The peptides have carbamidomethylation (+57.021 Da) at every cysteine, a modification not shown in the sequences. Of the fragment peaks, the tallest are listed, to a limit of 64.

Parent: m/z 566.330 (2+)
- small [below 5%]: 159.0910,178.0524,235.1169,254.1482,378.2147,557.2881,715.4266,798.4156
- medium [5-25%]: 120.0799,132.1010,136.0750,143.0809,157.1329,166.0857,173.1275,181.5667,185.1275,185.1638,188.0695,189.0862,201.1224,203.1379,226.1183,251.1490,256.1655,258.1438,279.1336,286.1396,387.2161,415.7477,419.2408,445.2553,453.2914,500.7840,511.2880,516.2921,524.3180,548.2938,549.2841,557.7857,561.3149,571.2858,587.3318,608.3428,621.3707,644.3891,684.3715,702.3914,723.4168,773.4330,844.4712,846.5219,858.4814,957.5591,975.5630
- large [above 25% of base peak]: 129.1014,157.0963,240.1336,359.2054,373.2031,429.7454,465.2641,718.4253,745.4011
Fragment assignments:
| m/z | ion |
|---|---|
| 132.1010 | y1 |
| 203.1379 | y2 |
| 524.3180 | y5 |
| 621.3707 | y6 |
| 718.4253 | y7 |
| 846.5219 | y8 |
| 975.5630 | y9 |
| 157.0963 | b2 |
| 286.1396 | b3 |
| 511.2880 | b5 |
| 608.3428 | b6 |
| 745.4011 | b7 |
| 373.2031 | b7++ |
| 858.4814 | b8 |
| 429.7454 | b8++ |
| 465.2641 | b9++ |
| 500.7840 | b10++ |
| 185.1275 | y2-H2O |
| 256.1655 | y3-H2O |
| 957.5591 | y9-H2O |
| 129.1014 | a2 |
| 258.1438 | a3 |
| 143.0809 | int. AA |
| 235.1169 | int. PH |
| 251.1490 | int. HL |
| 419.2408 | int. PHLA |
| 445.2553 | int. PPHL |
| 516.2921 | int. PPHLA |
| 587.3318 | int. PPHLAA |
Leading candidate: GVEKPPHLAAL (prob. 0.99)
Mods: none; Explained intensity: 64%; Bond coverage: 9 of 10; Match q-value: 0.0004; Source protein: N-acylneuraminate cytidylyltransferase (CMAS, Q8NFW8); Protein's organism: Homo sapiens; Peptide ends: one end was not made by the enzyme

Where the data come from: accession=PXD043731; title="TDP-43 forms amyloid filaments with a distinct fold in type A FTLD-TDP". The sample originates from Homo sapiens. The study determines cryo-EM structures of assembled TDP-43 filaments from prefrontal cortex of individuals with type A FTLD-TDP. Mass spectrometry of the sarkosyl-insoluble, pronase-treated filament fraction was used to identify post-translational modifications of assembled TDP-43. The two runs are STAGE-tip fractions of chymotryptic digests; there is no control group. The protease used was chymotrypsin. Fragmentation by HCD; spectra measured on Orbitrap Eclipse.